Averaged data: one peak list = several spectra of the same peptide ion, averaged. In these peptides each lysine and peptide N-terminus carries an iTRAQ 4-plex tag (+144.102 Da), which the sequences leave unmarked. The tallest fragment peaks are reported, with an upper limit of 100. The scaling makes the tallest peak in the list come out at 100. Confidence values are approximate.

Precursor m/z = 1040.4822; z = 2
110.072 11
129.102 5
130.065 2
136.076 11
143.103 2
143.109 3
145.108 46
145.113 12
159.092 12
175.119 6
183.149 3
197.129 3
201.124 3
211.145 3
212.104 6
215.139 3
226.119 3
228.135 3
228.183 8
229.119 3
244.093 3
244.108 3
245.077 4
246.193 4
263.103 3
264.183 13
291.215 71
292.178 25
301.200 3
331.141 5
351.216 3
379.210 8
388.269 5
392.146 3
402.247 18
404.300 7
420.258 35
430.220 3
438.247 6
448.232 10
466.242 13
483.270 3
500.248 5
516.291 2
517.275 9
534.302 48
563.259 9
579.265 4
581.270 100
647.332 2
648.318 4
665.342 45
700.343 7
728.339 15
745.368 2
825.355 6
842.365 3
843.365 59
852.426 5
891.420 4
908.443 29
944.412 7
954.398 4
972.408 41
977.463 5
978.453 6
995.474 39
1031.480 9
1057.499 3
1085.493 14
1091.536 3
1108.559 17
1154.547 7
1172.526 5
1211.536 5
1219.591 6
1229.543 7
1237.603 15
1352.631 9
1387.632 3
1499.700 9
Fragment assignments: cleaved tag 145.108, Imm-W 159.092, int LS 201.124, int NE 244.093, int GW 244.108, int DE 245.077, int DF 263.103, a1 264.183, y1 291.215, b1 292.178, int SGW 331.141, a2 351.216, b2 379.210, int FDE 392.146, y2-H2O 402.247, y2 420.258, a3 438.247, b3-H2O 448.232, b3 466.242, y3-H2O 516.291, y3-NH3 517.275, y3 534.302, b4-H2O 563.259, b4 581.270, y4-H2O 647.332, y4-NH3 648.318, y4 665.342, a5 700.343, b5 728.339, b6-H2O 825.355, b6 843.365, y6-NH3 891.420, y6 908.443, a7 944.412, b7-H2O 954.398, b7 972.408, y7-H2O 977.463, y7-NH3 978.453, y7 995.474, p-H2O++ 1031.480, a8 1057.499, b8 1085.493, y8-NH3 1091.536, y8 1108.559, b9 1172.526, b10-H2O 1211.536, y9-H2O 1219.591, b10 1229.543, y9 1237.603, y10 1352.631, y11 1499.700
Leading candidate: FSSDFDELSGWMNEK
Posterior probability: 99%
Elemental formula: C87[13C]6H134N20[15N]2O30S; Matched intensity: 85%

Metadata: Source species: Plasmodium falciparum. Fragmentation: HCD.